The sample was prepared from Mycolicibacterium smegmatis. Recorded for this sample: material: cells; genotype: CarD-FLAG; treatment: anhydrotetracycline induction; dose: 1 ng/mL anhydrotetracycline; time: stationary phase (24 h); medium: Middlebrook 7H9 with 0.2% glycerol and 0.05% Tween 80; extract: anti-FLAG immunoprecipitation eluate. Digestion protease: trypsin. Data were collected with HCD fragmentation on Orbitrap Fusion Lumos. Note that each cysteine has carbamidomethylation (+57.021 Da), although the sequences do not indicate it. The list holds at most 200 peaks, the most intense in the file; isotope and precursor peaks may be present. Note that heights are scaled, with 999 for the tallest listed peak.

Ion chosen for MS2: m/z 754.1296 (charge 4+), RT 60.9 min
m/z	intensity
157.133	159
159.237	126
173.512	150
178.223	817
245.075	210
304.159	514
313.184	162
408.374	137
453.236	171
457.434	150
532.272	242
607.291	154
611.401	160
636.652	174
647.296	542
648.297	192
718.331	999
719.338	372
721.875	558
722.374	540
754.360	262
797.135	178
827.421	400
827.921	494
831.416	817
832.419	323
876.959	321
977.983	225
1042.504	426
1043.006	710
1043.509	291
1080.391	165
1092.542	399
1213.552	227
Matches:
- DTKLGAEEITRDIPNVSDEVLADLDER, probability 90%
Modified residues: none | Molecular formula: C126H209N35O50 | Calculated monoisotopic mass: 3012.4888 Da | Precursor mass error: +0.2 ppm | Intensity explained: 69% | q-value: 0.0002 | Residues the ladder does not order: D1-I13, P14-N15, S17-D18, L24-D25, E26-R27
Ions assigned: int. DE = 245.075 | y2 = 304.159 | y4 = 532.272 | y5 = 647.296 | y5 M+1 = 648.297 | y6 = 718.331 | y6 M+1 = 719.338 | b13^2 = 721.875 | b13^2 M+1 = 722.374 | b15^2 = 827.421 | b15^2 M+1 = 827.921 | y7 = 831.416 | y7 M+1 = 832.419 | b16^2 = 876.959 | b18^2 = 977.983 | b19^2 = 1042.504 | b19^2 M+1 = 1043.006 | b19^2 M+2 = 1043.509